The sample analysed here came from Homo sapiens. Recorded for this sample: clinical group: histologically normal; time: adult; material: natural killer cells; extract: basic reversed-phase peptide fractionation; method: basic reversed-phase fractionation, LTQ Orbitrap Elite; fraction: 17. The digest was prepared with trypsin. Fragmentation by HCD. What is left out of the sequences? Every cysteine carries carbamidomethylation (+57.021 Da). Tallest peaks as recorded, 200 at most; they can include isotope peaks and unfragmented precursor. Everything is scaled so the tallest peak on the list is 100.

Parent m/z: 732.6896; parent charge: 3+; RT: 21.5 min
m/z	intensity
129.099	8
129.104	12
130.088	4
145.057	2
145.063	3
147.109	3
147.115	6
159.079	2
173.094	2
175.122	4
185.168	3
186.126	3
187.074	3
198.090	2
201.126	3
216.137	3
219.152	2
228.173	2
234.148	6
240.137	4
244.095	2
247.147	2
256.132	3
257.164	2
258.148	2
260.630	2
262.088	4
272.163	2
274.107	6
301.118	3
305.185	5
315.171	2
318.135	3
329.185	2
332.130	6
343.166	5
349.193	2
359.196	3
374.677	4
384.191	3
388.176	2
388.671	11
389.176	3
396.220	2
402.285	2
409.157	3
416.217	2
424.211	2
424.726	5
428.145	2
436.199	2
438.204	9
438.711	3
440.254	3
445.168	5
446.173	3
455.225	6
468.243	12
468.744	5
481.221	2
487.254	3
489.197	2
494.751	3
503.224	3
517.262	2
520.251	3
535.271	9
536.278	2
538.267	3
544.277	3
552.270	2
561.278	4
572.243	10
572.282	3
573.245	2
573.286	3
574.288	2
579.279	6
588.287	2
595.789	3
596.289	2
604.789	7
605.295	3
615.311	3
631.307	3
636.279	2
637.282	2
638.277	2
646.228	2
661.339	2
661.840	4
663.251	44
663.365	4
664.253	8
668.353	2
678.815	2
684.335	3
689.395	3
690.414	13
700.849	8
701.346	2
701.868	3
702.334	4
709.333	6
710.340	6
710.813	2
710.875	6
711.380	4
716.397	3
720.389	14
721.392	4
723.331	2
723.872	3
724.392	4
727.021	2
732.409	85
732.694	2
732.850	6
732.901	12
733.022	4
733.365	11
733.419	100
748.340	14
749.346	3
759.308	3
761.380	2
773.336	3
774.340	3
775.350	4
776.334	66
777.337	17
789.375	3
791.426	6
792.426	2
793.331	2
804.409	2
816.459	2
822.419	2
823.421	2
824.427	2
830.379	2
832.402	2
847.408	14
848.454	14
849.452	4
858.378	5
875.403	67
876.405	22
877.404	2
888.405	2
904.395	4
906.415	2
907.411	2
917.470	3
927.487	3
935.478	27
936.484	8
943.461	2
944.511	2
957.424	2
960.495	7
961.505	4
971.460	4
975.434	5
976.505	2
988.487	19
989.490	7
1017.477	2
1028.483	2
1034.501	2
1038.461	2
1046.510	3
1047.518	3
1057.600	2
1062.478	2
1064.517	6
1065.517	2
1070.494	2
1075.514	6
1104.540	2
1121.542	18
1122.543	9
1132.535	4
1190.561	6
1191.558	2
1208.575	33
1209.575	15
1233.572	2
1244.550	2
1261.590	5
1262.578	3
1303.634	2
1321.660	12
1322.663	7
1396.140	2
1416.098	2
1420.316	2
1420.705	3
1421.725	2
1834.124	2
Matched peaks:
147.115,y1+ +K
234.148,y2+ +S
305.185,y3+ +A
535.271,y5+ +TE
663.365,y6+ +K
720.389,y7+ +G
791.426,y8+ +A
396.220,y8++
848.454,y9+ +G
424.726,y9++
935.478,y10+ +S
468.243,y10++
1064.517,y11+ +E
1121.542,y12+ +G
561.278,y12++
1208.575,y13+ +S
604.789,y13++
1321.660,y14+ +I
661.339,y14++
1420.705,y15+ +V
710.875,y15++
847.408,y17++ +CI
503.224,b4+
663.251,b5+ +C
332.130,b5++
776.334,b6+ +I
388.671,b6++
875.403,b7+ +V
438.204,b7++
988.487,b8+ +I
494.751,b8++
1075.514,b9+ +S
538.267,b9++
1132.535,b10+ +G
1261.590,b11+ +E
631.307,b11++
130.088,y1-NH3+
216.137,y2-H2O+
416.217,y4-H2O+
517.262,y5-H2O+
917.470,y10-H2O+
1046.510,y11-H2O+
552.270,y12-H2O++
1190.561,y13-H2O+
595.789,y13-H2O++
1303.634,y14-H2O+
701.868,y15-H2O++
646.228,b5-NH3+
759.308,b6-NH3+
858.378,b7-NH3+
971.460,b8-NH3+
1244.550,b11-NH3+
748.340,a6+
960.495,a8+
1047.518,a9+
1104.540,a10+
727.021,precursor-NH3+++
732.694,precursor+++
389.176,b6++ isotope
468.744,y10++ isotope
536.278,y5+ isotope
596.289,y13-H2O++ isotope
605.295,y13++ isotope
664.253,b5+ isotope
711.380,y15++ isotope
721.392,y7+ isotope
733.022,precursor+++ isotope
749.346,a6+ isotope
777.337,b6+ isotope
792.426,y8+ isotope
849.452,y9+ isotope
876.405,b7+ isotope
877.404,b7+ 2nd isotope
936.484,y10+ isotope
961.505,a8+ isotope
989.490,b8+ isotope
1065.517,y11+ isotope
1122.543,y12+ isotope
1191.558,y13-H2O+ isotope
1209.575,y13+ isotope
1322.663,y14+ isotope
Call: (+43.01)-SRDTCIVISGESGAGKTEASK (99%)
Modifications: carbamylation on the N-terminus
Chemical formula: C87H150N28O36S
Monoisotopic mass: 2195.0488 Da
Error: -0.8 ppm
Share of listed intensity explained: 55%
Bonds covered: 16 of 20
Source protein: Unconventional myosin-Ig (MYO1G, B0I1T2)
Species: Homo sapiens